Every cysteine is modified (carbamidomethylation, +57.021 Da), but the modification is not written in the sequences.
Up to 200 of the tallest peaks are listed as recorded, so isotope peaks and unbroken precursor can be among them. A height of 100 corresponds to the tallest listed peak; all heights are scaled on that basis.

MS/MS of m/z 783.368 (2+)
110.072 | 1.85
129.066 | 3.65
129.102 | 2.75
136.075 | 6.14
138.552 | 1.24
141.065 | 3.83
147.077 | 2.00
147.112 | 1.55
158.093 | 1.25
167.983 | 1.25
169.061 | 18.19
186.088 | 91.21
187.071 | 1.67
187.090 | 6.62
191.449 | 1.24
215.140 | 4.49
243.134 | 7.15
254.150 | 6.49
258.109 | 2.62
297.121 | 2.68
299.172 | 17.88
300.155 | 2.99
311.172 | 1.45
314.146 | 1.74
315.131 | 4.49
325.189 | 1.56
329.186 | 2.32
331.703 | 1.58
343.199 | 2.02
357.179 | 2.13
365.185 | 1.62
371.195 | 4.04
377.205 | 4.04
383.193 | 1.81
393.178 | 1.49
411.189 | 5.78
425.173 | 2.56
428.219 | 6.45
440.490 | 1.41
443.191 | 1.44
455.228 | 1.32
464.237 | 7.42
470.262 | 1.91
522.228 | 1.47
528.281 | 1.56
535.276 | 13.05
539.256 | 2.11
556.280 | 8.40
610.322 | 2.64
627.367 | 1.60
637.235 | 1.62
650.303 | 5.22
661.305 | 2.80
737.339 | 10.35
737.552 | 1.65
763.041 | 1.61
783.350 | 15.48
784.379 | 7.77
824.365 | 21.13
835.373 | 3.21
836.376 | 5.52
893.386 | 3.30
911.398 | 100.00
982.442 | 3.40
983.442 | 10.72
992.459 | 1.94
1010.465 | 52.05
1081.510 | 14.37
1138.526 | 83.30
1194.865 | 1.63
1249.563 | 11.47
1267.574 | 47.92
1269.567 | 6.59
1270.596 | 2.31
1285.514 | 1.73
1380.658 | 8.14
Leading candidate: GQIEGAVSSSDASTEK
Match probability: 0.99
Modified residues: none
Molecular formula: C62H104N18O29
Monoisotopic mass: 1564.7217 Da
Protein match: Ribose-5-phosphate isomerase A (rpiA, Q8RLY6)
Position in protein: 44-59
Species: Enterobacter cloacae
Explained peaks: 129.066 = int GA, 129.102 = y1-H2O, 147.112 = y1, 158.093 = a2, 169.061 = b2-NH3, 186.088 = b2, 187.071 = int EG, 187.090 = b2 13C, 215.140 = int IE-CO, 243.134 = int IE, 258.109 = int EGA, 299.172 = b3, 300.155 = int IEG, 357.179 = int EGAV, 371.195 = int QIE, 377.205 = y3, 411.189 = b4-NH3, 428.219 = b4, 464.237 = y4, 528.281 = a6, 535.276 = y5, 556.280 = b6, 650.303 = y6, 737.339 = y7, 824.365 = y8, 893.386 = y9-H2O, 911.398 = y9, 992.459 = y10-H2O, 1010.465 = y10, 1081.510 = y11, 1138.526 = y12, 1249.563 = y13-H2O, 1267.574 = y13, 1380.658 = y14

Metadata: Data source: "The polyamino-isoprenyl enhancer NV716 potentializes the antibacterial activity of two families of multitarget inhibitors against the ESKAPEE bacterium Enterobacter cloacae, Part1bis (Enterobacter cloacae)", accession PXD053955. organism=Enterobacter cloacae. Experimental condition: strain: ATCC 23355; material: cell lysate; extract: streptavidin enrichment of click-labelled proteins. Cleaved with trypsin. Measurements were performed with Q Exactive Plus as the instrument. Note that fragments of known charge are reported as if singly charged.